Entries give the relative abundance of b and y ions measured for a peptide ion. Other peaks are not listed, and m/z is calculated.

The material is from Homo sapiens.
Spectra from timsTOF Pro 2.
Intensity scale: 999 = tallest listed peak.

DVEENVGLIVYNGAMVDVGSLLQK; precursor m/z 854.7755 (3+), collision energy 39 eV
344.145 : 468 b3 | 388.255 : 422 y3 | 473.188 : 999 b4 | 501.340 : 477 y4 | 545.302 : 663 y10(2+) | 587.231 : 236 b5 | 588.372 : 486 y5 | 645.393 : 318 y6 | 686.299 : 409 b6 | 744.461 : 200 y7 |
797.419 : 481 y15(2+) | 856.405 : 368 b8 | 859.488 : 395 y8 | 958.557 : 286 y9 | 969.489 : 254 b9 | 1068.557 : 440 b10 | 1089.597 : 331 y10 | 1217.656 : 363 y12 | 1331.699 : 182 y13 | 1473.722 : 291 b14 |
1494.762 : 209 y14 | 1593.831 : 41 y15

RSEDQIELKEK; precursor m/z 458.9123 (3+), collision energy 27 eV
244.140 : 707 b2 | 276.155 : 512 y2 | 308.638 : 838 b5(2+) | 373.183 : 444 b3 | 404.250 : 334 y3 | 429.701 : 762 b7(2+) | 488.210 : 999 b4 | 501.777 : 550 y8(2+) | 517.334 : 567 y4 | 614.812 : 567 b10(2+) |
616.269 : 889 b5 | 646.377 : 512 y5 | 729.353 : 360 b6 | 759.461 : 390 y6 | 858.395 : 398 b7 | 971.479 : 85 b8

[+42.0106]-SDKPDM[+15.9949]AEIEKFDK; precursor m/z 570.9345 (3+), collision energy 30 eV
262.140 : 177 y2 | 269.155 : 187 y4(2+) | 333.676 : 107 y5(2+) | 366.647 : 238 b6(2+) | 373.172 : 25 b3 | 390.219 : 195 y6(2+) | 402.166 : 153 b7(2+) | 409.208 : 186 y3 | 454.740 : 203 y7(2+) | 466.687 : 157 b8(2+) |
470.225 : 144 b4 | 490.258 : 214 y8(2+) | 537.303 : 102 y4 | 563.776 : 184 y9(2+) | 585.251 : 395 b5 | 587.750 : 63 b10(2+) | 666.346 : 583 y5 | 669.816 : 999 y11(2+) | 732.287 : 514 b6 | 733.863 : 182 y12(2+) |
779.430 : 551 y6 | 782.845 : 237 b13(2+) | 791.377 : 424 y13(2+) | 803.324 : 268 b7 | 908.472 : 204 y7 | 932.367 : 153 b8 | 979.509 : 239 y8 | 1045.451 : 76 b9 | 1126.545 : 107 y9 | 1174.493 : 61 b10 |
1241.572 : 56 y10 | 1338.625 : 92 y11

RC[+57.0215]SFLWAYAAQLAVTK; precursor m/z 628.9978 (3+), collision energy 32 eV
248.160 : 325 y2 | 317.139 : 231 b2 | 347.229 : 714 y3 | 404.171 : 270 b3 | 418.266 : 454 y4 | 425.705 : 281 b6(2+) | 461.224 : 739 b7(2+) | 482.777 : 480 y9(2+) | 531.350 : 580 y5 | 542.755 : 390 b8(2+) |
551.240 : 422 b4 | 578.274 : 404 b9(2+) | 611.335 : 375 y11(2+) | 659.409 : 191 y6 | 664.324 : 999 b5 | 730.446 : 768 y7 | 734.364 : 400 b12(2+) | 801.483 : 566 y8 | 850.403 : 487 b6 | 921.440 : 624 b7 |
964.546 : 325 y9 | 1035.583 : 566 y10 | 1084.503 : 188 b8 | 1155.540 : 173 b9 | 1221.663 : 252 y11

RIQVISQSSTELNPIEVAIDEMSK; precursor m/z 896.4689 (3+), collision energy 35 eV
234.145 : 305 y2 | 494.228 : 371 y4 | 497.319 : 549 b4 | 609.255 : 392 y5 | 610.404 : 351 b5 | 615.328 : 999 b11(2+) | 616.316 : 471 y11(2+) | 671.870 : 797 b12(2+) | 673.337 : 54 y12(2+) | 697.436 : 157 b6 |
722.339 : 314 y6 | 728.891 : 719 b13(2+) | 729.879 : 380 y13(2+) | 777.418 : 326 b14(2+) | 793.376 : 268 y7 | 794.400 : 343 y14(2+) | 825.494 : 244 b7 | 892.444 : 297 y8 | 898.481 : 528 b16(2+) | 912.526 : 227 b8 |
948.015 : 458 b17(2+) | 983.534 : 359 b18(2+) | 1021.487 : 673 y9 | 1040.076 : 252 b19(2+) | 1097.589 : 322 b20(2+) | 1100.606 : 392 b10 | 1134.571 : 37 y10 | 1229.648 : 305 b11 | 1231.624 : 153 y11 | 1342.733 : 235 b12 |
1345.667 : 322 y12 | 1458.751 : 318 y13

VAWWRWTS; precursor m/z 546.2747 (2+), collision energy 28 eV
357.192 : 300 b3 | 393.177 : 178 y3 | 543.271 : 244 b4 | 549.278 : 384 y4 | 699.373 : 401 b5 | 735.357 : 767 y5 | 885.452 : 294 b6 | 921.437 : 999 y6 | 986.500 : 214 b7 | 992.474 : 372 y7

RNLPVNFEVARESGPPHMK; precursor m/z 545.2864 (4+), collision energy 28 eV
305.163 : 399 y5(2+) | 384.235 : 999 b3 | 421.238 : 129 b7(2+) | 481.288 : 179 b4 | 512.265 : 205 y4 | 535.293 : 277 b9(2+) | 555.280 : 380 y10(2+) | 570.812 : 83 b10(2+) | 580.357 : 190 b5 | 604.814 : 199 y11(2+) |
609.318 : 20 y5 | 669.335 : 98 y12(2+) | 694.399 : 482 b6 | 742.869 : 155 y13(2+) | 799.891 : 175 y14(2+) | 841.468 : 155 b7 | 849.425 : 150 y15(2+) | 954.493 : 74 y17(2+) | 970.510 : 175 b8 | 1208.620 : 129 y11

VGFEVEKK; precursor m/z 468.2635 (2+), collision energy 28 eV
275.208 : 495 y2 | 304.166 : 414 b3 | 404.250 : 438 y3 | 433.208 : 500 b4 | 503.319 : 890 y4 | 532.277 : 338 b5 | 632.361 : 999 y5 | 661.319 : 214 b6 | 779.430 : 395 y6 | 789.414 : 262 b7 |
836.451 : 671 y7

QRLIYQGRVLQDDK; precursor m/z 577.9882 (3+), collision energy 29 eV
262.140 : 491 y2 | 377.167 : 312 y3 | 398.251 : 280 b3 | 505.225 : 312 y4 | 508.293 : 677 b8(2+) | 511.335 : 513 b4 | 529.783 : 243 y9(2+) | 614.370 : 444 b10(2+) | 618.309 : 476 y5 | 674.398 : 412 b5 |
678.399 : 571 b11(2+) | 717.378 : 455 y6 | 724.399 : 407 y12(2+) | 735.912 : 999 b12(2+) | 793.426 : 724 b13(2+) | 802.449 : 936 y13(2+) | 802.457 : 254 b6 | 930.500 : 285 y8 | 1058.559 : 418 y9

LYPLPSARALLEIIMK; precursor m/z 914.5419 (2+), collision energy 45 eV
278.153 : 648 y2 | 374.207 : 572 b3 | 391.237 : 999 y3 | 487.292 : 946 b4 | 504.321 : 442 y4 | 633.364 : 496 y5 | 898.515 : 572 b8 | 1082.636 : 404 b10 | 1324.762 : 534 b12 | 1341.792 : 252 y12 |
1437.846 : 442 b13 | 1550.930 : 488 b14 | 1551.929 : 297 y14 | 1681.971 : 519 b15

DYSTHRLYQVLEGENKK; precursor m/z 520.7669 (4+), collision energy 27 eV
275.208 : 295 y2 | 279.098 : 185 b2 | 288.161 : 345 y5(2+) | 352.682 : 386 y6(2+) | 366.130 : 146 b3 | 389.251 : 315 y3 | 409.224 : 317 y7(2+) | 437.214 : 320 b7(2+) | 518.293 : 270 y4 | 518.746 : 144 b8(2+) |
522.788 : 157 y9(2+) | 575.315 : 588 y5 | 582.775 : 999 b9(2+) | 604.236 : 226 b5 | 632.309 : 770 b10(2+) | 660.862 : 649 y11(2+) | 688.852 : 301 b11(2+) | 704.357 : 521 y6 | 738.912 : 364 y12(2+) | 760.337 : 262 b6 |
807.442 : 326 y13(2+) | 817.441 : 400 y7 | 873.421 : 215 b7 | 901.481 : 304 y15(2+) | 916.510 : 146 y8 | 1036.485 : 188 b8 | 1164.543 : 152 b9

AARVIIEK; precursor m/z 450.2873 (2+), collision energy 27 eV
276.155 : 212 y2 | 299.183 : 316 b3 | 389.239 : 163 y3 | 398.251 : 492 b4 | 511.335 : 999 b5 | 601.392 : 282 y5 | 624.419 : 810 b6 | 753.462 : 942 b7 | 757.493 : 207 y6 | 828.530 : 119 y7